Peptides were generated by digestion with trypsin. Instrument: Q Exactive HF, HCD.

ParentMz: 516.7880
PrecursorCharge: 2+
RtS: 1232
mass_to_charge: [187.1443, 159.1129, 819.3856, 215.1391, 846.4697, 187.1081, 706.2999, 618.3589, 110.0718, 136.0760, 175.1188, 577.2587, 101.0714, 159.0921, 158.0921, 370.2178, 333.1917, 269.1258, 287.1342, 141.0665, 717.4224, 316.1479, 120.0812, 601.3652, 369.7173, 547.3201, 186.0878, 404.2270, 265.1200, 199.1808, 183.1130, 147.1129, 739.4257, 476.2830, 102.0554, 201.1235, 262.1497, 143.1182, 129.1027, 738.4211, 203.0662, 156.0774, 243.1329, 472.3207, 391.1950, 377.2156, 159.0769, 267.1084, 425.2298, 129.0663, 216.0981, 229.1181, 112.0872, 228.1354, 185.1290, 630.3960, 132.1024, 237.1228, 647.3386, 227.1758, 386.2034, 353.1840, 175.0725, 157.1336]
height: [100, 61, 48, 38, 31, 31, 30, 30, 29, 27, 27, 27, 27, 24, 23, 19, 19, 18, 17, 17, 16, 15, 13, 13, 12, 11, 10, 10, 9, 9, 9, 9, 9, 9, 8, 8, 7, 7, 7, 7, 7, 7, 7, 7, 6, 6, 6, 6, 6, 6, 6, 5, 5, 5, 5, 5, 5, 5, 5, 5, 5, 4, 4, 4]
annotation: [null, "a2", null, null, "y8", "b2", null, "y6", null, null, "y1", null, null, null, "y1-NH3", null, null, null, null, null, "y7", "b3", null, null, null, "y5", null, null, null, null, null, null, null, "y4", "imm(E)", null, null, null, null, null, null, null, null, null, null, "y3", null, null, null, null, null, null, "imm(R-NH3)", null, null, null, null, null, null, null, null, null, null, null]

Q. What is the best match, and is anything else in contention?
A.
- SVEVAAVTTR (99%)
Probably mixed in: TLLEGEESR, charge 2, m/z 517.26; its peaks: 215.1391: b2, 262.1497: y2, 391.1950: y3, 577.2587: y5, 706.2999: y6, 819.3856: y7